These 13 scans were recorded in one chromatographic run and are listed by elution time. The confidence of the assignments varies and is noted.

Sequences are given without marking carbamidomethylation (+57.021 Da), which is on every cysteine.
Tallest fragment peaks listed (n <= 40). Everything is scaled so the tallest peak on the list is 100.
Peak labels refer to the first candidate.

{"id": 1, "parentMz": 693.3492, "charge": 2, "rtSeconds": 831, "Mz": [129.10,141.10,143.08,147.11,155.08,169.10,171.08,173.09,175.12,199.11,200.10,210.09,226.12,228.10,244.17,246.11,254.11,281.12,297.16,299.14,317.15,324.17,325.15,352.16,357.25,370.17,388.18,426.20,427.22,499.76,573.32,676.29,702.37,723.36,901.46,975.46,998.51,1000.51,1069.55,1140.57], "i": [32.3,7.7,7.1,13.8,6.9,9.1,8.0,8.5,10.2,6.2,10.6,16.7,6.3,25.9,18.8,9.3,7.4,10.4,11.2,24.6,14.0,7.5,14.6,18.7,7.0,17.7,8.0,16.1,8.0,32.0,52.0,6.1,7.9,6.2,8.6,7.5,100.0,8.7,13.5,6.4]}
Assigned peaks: y9+ (998.51), y5+ (573.32), y1-H2O+ (129.10), y9++ (499.76), b3-H2O+ (228.10), b4-H2O+ (299.14), b5-H2O+ (370.17), int(PAQE) (426.20), b4+ (317.15), y1+ (147.11), y10+ (1069.55), int(PAQ) (297.16), int(AQ) (200.10), b3+ (246.11), int(AP) (169.10), y8+ (901.46), int(TA) (173.09), b5+ (388.18), int(EPTV) (427.22), y6+ (702.37), int(AP-CO) (141.10), int(AA) (143.08), int(TA-H2O) (155.08), int(PT) (199.11)
Sequence: GSTAAPAQEPTVEK, probability 99%
Molecular formula: C58H96N16O23; Monoisotopic mass: 1384.6834 Da; Matched intensity: 74%; Cleavages seen: 7 of 13; Residues whose order the peaks leave open: G1-T3, A7-Q8, P10-E13

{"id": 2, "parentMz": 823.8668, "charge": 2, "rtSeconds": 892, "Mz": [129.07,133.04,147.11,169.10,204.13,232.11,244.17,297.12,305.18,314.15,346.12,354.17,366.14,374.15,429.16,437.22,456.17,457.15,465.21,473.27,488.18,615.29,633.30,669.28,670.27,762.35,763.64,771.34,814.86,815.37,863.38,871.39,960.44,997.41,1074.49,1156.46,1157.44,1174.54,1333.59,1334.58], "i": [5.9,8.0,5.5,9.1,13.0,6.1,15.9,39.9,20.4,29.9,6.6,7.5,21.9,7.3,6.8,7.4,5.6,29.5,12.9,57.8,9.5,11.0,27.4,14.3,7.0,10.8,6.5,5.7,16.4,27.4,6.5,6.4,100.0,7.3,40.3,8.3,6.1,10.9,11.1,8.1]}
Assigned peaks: y9+ (960.44), y5+ (473.27), y10+ (1074.49), b3-NH3+ (297.12), b3+ (314.15), b4-NH3+ (457.15), y6+ (633.30), precursor-H2O++ isotope (815.37), y3+ (305.18), precursor-H2O++ (814.86), b6-H2O+ (669.28), y2+ (204.13), y12+ (1333.59), y6-H2O+ (615.29), y7+ (762.35), int(PTEC) (488.18), int(PA) (169.10), b10-H2O+ (1156.46), immonium C(cam) (133.04), b9-NH3+ (997.41), int(CVN) (374.15), b6-NH3+ (670.27), int(GQC) (346.12), y8+ (863.38), b10-NH3+ (1157.44), b4-H2O+ (456.17), y1+ (147.11)
Sequence: QGQCVNPTECPATGK, probability 99%
Molecular formula: C65H107N21O25S2; Monoisotopic mass: 1645.7188 Da; Matched intensity: 81%; Cleavages seen: 10 of 14; Residues whose order the peaks leave open: Q1-Q3, C4-V5, P11-A12

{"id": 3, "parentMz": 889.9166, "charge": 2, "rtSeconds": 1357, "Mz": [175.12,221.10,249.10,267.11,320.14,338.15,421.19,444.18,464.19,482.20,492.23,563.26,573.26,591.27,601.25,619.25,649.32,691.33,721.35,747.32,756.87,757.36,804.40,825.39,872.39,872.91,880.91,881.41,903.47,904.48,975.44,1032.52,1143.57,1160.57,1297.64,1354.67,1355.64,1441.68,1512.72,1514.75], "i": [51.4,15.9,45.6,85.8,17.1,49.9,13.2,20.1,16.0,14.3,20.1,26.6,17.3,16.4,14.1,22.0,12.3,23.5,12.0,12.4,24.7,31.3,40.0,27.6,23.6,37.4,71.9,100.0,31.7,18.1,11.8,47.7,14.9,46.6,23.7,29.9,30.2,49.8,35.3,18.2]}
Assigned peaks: precursor-NH3++ (881.41), b2+ (267.11), precursor-H2O++ (880.91), y1+ (175.12), b3+ (338.15), y13+ (1441.68), y9+ (1032.52), y10+ (1160.57), b2-H2O+ (249.10), y7+ (804.40), y14+ (1512.72), y8+ (903.47), y12+ (1354.67), y15++ (825.39), y5+ (563.26), y14++ (756.87), y11+ (1297.64), y6+ (691.33), b6+ (619.25), y4+ (492.23), b3-H2O+ (320.14), b5-H2O+ (464.19), y10-NH3+ (1143.57), b5+ (482.20), b6-H2O+ (601.25), y3+ (421.19), b7+ (747.32), y11++ (649.32), y13++ (721.35), b9+ (975.44)
Sequence: EHASGHQEVLQAAMDR, probability 99%
Molecular formula: C72H115N25O26S; Monoisotopic mass: 1777.8166 Da; Matched intensity: 81%; Cleavages seen: 14 of 15; Residues whose order the peaks leave open: M14-D15

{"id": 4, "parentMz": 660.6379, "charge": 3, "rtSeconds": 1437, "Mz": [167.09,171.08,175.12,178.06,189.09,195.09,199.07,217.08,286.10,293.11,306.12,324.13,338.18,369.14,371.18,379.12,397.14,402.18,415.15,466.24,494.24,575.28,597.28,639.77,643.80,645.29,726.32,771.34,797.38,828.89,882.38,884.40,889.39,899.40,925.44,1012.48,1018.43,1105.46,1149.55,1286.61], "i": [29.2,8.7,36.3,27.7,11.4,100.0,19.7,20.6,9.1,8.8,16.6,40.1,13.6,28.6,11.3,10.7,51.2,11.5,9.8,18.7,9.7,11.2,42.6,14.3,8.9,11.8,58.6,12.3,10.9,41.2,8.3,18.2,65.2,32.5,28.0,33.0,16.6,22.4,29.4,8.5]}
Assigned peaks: b2+ (195.09), y13++ (828.89), b3+ (324.13), y1+ (175.12), y8+ (1012.48), y7+ (899.40), y9+ (1149.55), a2+ (167.09), y14-H2O++ (884.40), b3-H2O+ (306.12), y6+ (771.34), int(PLCHH) (645.29), int(PLC) (371.18), y9++ (575.28), y4+ (494.24), y10++ (643.80), y10+ (1286.61)
Sequence: GHEPLCHHIQNYGFDR, probability 99%
Molecular formula: C86H122N28O25S; Monoisotopic mass: 1978.8857 Da; Matched intensity: 47%; Cleavages seen: 9 of 15; Residues whose order the peaks leave open: G1-H2, P4-C6, N11-Y12, G13-D15
Probably co-isolated: ESSEYEMQYR/2 at m/z 661.27, with b2+ (217.08), y2+ (338.18), y3+ (466.24), y4+ (597.28), y5+ (726.32), y6+ (889.39), y7+ (1018.43), y8+ (1105.46)

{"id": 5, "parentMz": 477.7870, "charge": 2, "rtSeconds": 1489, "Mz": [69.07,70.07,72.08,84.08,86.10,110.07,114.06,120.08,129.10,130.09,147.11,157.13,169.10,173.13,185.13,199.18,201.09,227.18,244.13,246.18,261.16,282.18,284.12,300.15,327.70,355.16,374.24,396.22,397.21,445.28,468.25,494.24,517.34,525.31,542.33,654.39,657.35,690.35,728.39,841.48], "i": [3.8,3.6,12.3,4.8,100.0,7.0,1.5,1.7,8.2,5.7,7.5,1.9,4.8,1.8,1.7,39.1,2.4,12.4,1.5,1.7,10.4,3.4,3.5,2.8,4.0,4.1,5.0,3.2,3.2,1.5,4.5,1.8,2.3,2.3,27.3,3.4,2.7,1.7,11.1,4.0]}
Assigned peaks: immonium L/I (86.10), a2+ (199.18), y5+ (542.33), b2+ (227.18), y7+ (728.39), y2+ (261.16), y1-H2O+ (129.10), y1+ (147.11), y1-NH3+ (130.09), y3+ (374.24), int(PA) (169.10), immonium K-NH3 (84.08), int(ADPA) (355.16), y8+ (841.48), immonium P (70.07), int(ADP) (284.12), int(PAL) (282.18), int(LADP) (397.21), int(PALN) (396.22), int(LAD) (300.15), y6+ (657.35), y5-NH3+ (525.31), int(LA-CO) (157.13), int(LA) (185.13), y2-NH3+ (244.13), y4+ (445.28)
Sequence: ILADPALNK, probability 99%
Molecular formula: C43H75N11O13; Monoisotopic mass: 953.5546 Da; Matched intensity: 85%; Cleavages seen: 8 of 8; Residues whose order the peaks leave open: none

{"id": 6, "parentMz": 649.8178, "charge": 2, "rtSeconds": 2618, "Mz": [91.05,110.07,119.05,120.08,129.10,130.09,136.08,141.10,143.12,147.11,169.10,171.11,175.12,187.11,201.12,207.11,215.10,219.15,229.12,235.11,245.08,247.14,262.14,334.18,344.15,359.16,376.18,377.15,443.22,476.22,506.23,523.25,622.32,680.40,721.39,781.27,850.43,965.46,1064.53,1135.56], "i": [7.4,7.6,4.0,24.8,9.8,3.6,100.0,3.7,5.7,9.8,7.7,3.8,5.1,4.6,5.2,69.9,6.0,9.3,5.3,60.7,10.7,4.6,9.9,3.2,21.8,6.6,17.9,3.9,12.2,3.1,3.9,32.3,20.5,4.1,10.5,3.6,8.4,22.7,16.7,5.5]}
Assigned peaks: immonium Y (136.08), a2+ (207.11), b2+ (235.11), y4+ (523.25), immonium F (120.08), y8+ (965.46), int(VDE) (344.15), y5+ (622.32), y3+ (376.18), y9+ (1064.53), int(VDEV) (443.22), int(DE) (245.08), y6+ (721.39), y2+ (262.14), y1+ (147.11), y1-H2O+ (129.10), int(VF-CO) (219.15), y7+ (850.43), y3-NH3+ (359.16), int(VD) (215.10), int(AV-CO) (143.12), y10+ (1135.56), int(EV) (229.12), int(EV-CO) (201.12), int(VD-CO) (187.11), int(VF) (247.14), int(FND) (377.15), y4-NH3+ (506.23), int(AV) (171.11), y1-NH3+ (130.09), b3+ (334.18), int(VFND) (476.22)
Sequence: YAVDEVVFNDK, probability 99%
Molecular formula: C59H87N13O20; Monoisotopic mass: 1297.6190 Da; Matched intensity: 92%; Cleavages seen: 10 of 10; Residues whose order the peaks leave open: none

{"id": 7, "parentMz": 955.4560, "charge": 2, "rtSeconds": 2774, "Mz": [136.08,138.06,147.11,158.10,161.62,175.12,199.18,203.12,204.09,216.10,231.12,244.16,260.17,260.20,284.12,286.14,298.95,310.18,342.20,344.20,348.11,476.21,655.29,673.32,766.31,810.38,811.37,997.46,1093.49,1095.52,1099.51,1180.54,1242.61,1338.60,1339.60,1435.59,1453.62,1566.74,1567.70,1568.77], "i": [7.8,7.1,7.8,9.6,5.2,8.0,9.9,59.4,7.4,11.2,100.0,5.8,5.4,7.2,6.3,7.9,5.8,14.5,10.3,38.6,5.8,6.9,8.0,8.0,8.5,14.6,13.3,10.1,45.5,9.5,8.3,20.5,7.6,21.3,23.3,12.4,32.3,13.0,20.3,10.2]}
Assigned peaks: b2+ (231.12), a2+ (203.12), y9+ (1093.49), b3+ (344.20), y13+ (1453.62), y12+ isotope (1339.60), y12+ (1338.60), y10+ (1180.54), y6+ (810.38), y2+ (310.18), y14+ (1566.74), y13-H2O+ (1435.59), int(ILD) (342.20), y5+ (673.32), int(LDG) (286.14), immonium Y (136.08), y1+ (147.11), int(PGE) (284.12)
Sequence: MVILDGTSPGEHSFEYK, probability 99%
Molecular formula: C85H128N20O28S; Monoisotopic mass: 1908.8928 Da; Matched intensity: 70%; Cleavages seen: 10 of 16; Residues whose order the peaks leave open: M1-V2, G6-T7, P9-E11, S13-E15

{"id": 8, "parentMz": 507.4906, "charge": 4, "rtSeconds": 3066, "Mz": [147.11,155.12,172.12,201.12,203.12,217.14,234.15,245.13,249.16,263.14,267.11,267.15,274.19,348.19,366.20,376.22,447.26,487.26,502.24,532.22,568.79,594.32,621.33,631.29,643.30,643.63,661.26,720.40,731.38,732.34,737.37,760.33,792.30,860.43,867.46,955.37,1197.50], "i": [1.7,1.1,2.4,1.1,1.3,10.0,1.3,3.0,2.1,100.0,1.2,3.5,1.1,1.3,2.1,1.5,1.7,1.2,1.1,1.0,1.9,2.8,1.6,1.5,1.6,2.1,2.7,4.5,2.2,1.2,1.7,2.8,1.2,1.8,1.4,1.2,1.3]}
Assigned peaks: b6+ (760.33), y5+ (594.32), y6+ (731.38), y15+++ isotope (643.63), y6++ (366.20), y9++ (568.79), y7+ (860.43), y1+ (147.11), y4+ (447.26), y15+++ (643.30), b5+ (631.29), a2+ (203.12), y3+ (348.19), y2+ (234.15), y8++ (487.26), b4+ (502.24)
Sequence: VMRDEEMYLEHFVNSK, probability 99%
Molecular formula: C88H135N23O28S2; Monoisotopic mass: 2025.9288 Da; Matched intensity: 16%; Cleavages seen: 13 of 15; Residues whose order the peaks leave open: M2-D4

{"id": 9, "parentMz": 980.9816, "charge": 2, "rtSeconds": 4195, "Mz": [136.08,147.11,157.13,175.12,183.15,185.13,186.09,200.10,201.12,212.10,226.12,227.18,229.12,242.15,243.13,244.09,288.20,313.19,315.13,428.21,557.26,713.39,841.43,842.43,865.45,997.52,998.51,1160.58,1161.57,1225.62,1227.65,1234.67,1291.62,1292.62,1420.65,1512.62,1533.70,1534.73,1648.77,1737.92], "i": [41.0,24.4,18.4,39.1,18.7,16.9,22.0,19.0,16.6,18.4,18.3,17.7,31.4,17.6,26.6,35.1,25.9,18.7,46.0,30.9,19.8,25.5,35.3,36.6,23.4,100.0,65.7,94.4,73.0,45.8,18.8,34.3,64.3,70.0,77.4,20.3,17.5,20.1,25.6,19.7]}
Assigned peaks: y8+ (997.52), y9+ (1160.58), y11+ (1420.65), y10+ isotope (1292.62), y10+ (1291.62), int(AQD) (315.13), immonium Y (136.08), y1+ (175.12), y6+ isotope (842.43), y6+ (841.43), int(QD) (244.09), int(DL) (229.12), b4+ (428.21), int(LE) (243.13), y2+ (288.20), y13+ (1648.77), int(AQ) (200.10), b3+ (313.19), a2+ (157.13), b2+ (185.13), int(DL-CO) (201.12)
Sequence: IAQDLEMYGVNYFEIR, probability 99%
Molecular formula: C89H133N21O27S; Monoisotopic mass: 1959.9400 Da; Matched intensity: 63%; Cleavages seen: 10 of 15; Residues whose order the peaks leave open: I1-A2, G9-V10, N11-E14

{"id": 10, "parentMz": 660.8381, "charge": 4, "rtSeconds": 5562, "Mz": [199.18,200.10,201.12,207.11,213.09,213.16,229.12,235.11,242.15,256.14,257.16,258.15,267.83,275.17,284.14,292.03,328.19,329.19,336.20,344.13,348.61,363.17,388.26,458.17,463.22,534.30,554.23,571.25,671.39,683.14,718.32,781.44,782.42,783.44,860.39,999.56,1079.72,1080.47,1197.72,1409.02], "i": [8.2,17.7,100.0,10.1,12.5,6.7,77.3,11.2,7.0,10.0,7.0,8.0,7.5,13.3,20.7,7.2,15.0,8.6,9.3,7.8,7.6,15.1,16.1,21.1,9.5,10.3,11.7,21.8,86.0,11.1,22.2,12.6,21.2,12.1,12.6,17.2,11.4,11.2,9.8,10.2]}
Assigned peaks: a2+ (201.12), y5+ (671.39), b2+ (229.12), int(PDMNLF) (718.32), int(PDMNL) (571.25), y6-NH3+ (782.42), int(PDMN) (458.17), int(PW) (284.14), int(AQ) (200.10), y8+ (999.56), y3+ (388.26), int(YAQ) (363.17), b3+ (328.19), y2+ (275.17), int(PD) (213.09), int(YA) (235.11), int(YA-CO) (207.11), int(PW-CO) (256.14), y5++ (336.20), y2-NH3+ (258.15), int(PDM) (344.13), int(IQ) (242.15), y2-H2O+ (257.16), int(LV) (213.16)
Sequence: DLVPDMNLFYAQYASIQPWIQK, probability 90%
Molecular formula: C124H182N28O34S; Monoisotopic mass: 2639.3094 Da; Matched intensity: 77%; Cleavages seen: 6 of 21; Residues whose order the peaks leave open: D1-L2, P4-A14, S15-Q17, P18-W19, Q21-K22

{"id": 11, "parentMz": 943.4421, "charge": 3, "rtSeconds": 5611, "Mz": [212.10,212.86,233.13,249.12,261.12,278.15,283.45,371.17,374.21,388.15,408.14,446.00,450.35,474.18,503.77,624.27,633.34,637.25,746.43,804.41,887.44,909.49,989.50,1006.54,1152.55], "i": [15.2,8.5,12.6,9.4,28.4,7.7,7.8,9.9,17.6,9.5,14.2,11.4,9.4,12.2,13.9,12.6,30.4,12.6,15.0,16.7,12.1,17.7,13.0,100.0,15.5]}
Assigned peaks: y8+ (1006.54), y5+ (633.34), y2-NH3+ (261.12), y7+ (909.49), int(IPY) (374.21), int(PN) (212.10), y6+ (746.43), b3+ (408.14), y8++ (503.77), y8-NH3+ (989.50), b6+ (637.25), int(SPW) (371.17), y2+ (278.15)
Sequence: YEDSAAPNPFCSPWSIPYILQNMK, probability 90%
Molecular formula: C129H186N30O38S2; Monoisotopic mass: 2827.2986 Da; Matched intensity: 68%; Cleavages seen: 7 of 23; Residues whose order the peaks leave open: Y1-D3, S4-A6, P7-I16, L20-N22, M23-K24

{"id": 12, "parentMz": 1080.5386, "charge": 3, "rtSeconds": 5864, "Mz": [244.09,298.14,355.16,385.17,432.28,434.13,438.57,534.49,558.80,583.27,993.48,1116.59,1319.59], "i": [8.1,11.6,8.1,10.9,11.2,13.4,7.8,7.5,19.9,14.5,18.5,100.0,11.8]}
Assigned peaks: y11+ (1116.59), y11++ (558.80), b10+ (993.48), b6+ (583.27), int(CTGD) (434.13), int(PEA) (298.14), y4+ (432.28), int(PSEA) (385.17), b3+ (244.09)
Sequence: GGEEPLPEAIWWLLCTGDVPSEAQTAAITK, probability 60%

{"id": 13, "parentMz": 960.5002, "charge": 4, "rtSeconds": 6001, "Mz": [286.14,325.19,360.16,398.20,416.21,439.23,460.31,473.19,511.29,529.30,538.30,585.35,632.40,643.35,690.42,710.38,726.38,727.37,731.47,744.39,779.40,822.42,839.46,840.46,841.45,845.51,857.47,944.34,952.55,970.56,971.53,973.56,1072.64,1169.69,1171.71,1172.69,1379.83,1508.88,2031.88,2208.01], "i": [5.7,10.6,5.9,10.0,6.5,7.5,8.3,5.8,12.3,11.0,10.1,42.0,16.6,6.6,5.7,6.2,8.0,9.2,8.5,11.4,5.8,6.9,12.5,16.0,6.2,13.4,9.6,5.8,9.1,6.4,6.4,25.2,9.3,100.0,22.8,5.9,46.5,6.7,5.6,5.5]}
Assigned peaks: y11+ (1169.69), y13+ (1379.83), y11++ (585.35), y9+ (973.56), y6+ (632.40), b8-NH3+ (840.46), y8+ (845.51), b8-H2O+ (839.46), b5-H2O+ (511.29), b7+ (744.39), b5+ (529.30), int(PVQ) (325.19), int(PVQNV) (538.30), b4-H2O+ (398.20), b8+ (857.47), y10+ (1072.64), b7-NH3+ (727.37), b9-H2O+ (952.55), y7+ (731.47), y4+ (460.31), b7-H2O+ (726.38), int(PVQN) (439.23), y14+ (1508.88), b6+ (643.35), b4+ (416.21), b9+ (970.56), int(LMD) (360.16), y13++ (690.42), int(DLG) (286.14)
Sequence: LSNTINTLLMDLGLDDEEGTNAEPIPVQNVTASILK, probability 90%
Molecular formula: C165H276N42O60S; Monoisotopic mass: 3837.9558 Da; Matched intensity: 84%; Cleavages seen: 15 of 35; Residues whose order the peaks leave open: L1-T4, M10-A22, P24-I25, T31-A32, S33-K36

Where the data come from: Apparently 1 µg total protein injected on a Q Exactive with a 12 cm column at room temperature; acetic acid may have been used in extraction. Proteins were digested with trypsin. Fragmented by HCD.